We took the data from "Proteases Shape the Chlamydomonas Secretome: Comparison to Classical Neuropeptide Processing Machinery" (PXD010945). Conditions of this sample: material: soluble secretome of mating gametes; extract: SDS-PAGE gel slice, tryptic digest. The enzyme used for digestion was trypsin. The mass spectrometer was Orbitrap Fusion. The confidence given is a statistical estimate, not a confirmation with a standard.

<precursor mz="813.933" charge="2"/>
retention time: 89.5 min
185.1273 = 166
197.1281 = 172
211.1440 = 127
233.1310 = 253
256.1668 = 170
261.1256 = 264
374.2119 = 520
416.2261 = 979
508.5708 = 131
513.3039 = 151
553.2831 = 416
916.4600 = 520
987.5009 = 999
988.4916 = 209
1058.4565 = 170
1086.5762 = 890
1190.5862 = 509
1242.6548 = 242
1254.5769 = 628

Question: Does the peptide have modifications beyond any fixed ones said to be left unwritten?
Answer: None.

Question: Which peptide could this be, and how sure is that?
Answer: IAAEGVVASYIHPGSR
How sure: 0.99
Close rivals: n/a

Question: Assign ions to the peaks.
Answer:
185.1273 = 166 b2
197.1281 = 172 unassigned
211.1440 = 127 unassigned
233.1310 = 253 unassigned
256.1668 = 170 b3
261.1256 = 264 unassigned
374.2119 = 520 unassigned
416.2261 = 979 y4
508.5708 = 131 unassigned
513.3039 = 151 unassigned
553.2831 = 416 y5
916.4600 = 520 y8
987.5009 = 999 y9
988.4916 = 209 unassigned
1058.4565 = 170 unassigned
1086.5762 = 890 y10
1190.5862 = 509 unassigned
1242.6548 = 242 y12
1254.5769 = 628 unassigned

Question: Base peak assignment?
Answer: m/z 987.5009: y9, the last 9 residues (ASYIHPGSR), charge 1+.

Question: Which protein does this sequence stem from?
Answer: Polyprotein of EF-Ts, chloroplastic (PETs, A8J637), residues 850 to 865 (shared; other genes: 1).